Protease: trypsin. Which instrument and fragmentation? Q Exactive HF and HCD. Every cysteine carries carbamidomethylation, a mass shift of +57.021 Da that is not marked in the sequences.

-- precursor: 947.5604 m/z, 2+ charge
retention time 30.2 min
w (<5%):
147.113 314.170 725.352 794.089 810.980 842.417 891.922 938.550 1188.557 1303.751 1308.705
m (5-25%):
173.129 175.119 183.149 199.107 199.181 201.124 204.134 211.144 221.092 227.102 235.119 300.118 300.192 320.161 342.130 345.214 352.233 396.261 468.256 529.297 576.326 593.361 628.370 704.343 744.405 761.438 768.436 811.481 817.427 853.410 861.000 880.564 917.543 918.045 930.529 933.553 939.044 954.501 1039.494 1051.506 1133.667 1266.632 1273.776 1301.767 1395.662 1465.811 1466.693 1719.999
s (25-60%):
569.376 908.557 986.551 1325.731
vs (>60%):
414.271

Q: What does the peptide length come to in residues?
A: 17 residues.

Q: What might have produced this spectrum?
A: SIVIRPLEPQPAPHLAR
Chance of being right: 99%
Not ruled out: none found

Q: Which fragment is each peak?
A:
a2	173.129
y1	175.119
internal PL-CO	183.149
internal EP-CO	199.107
b2	201.124
internal PL	211.144
internal EP	227.102
internal PH	235.119
b3	300.192
b5	569.376
y5-NH3	576.326
y5	593.361
y7-NH3	744.405
y7	761.438
b14^2+	768.436
a8	880.564
b8	908.557
parent-H2O^2+	938.550
parent-NH3^2+	939.044
y9	986.551
b10	1133.667
b12	1301.767
y12-NH3	1308.705
y12	1325.731
b16	1719.999

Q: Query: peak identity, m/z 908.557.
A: mz=908.557; ion=b8; description=the first 8 residues (SIVIRPLE), charge 1+

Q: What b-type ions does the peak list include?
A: b2, b3, b5, b8, b10, b12, b14 and b16.

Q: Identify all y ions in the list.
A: y1, y5, y7, y9 and y12.